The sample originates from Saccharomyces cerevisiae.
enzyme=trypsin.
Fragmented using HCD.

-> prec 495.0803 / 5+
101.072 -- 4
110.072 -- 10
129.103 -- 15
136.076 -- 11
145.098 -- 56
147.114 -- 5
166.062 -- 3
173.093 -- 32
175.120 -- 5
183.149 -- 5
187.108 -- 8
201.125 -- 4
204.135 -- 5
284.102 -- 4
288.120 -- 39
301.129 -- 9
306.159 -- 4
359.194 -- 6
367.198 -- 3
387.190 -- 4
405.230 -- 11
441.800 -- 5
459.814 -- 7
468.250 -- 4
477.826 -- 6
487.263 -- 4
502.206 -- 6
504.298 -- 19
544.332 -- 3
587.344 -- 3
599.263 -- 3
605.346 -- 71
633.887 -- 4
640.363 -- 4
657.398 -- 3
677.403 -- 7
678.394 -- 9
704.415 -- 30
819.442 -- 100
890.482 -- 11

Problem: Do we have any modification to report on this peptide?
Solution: No, nothing to report.

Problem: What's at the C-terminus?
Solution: Lysine, symbol K.

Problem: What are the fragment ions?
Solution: 147.114 y1, 204.135 y2, 367.198 y3, 468.250 y4, 678.394 y6, 633.887 y11(2+), 544.332 y14(3+), 587.344 y15(3+), 657.398 y17(3+), 301.129 b2, 502.206 b4, 599.263 b5, 129.103 y1-H2O, 187.108 y2-NH3, 110.072 immonium H, 136.076 immonium Y

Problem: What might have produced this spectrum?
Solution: YHSNPIEHVKPIHIKPLTYGK
Posterior probability: 99%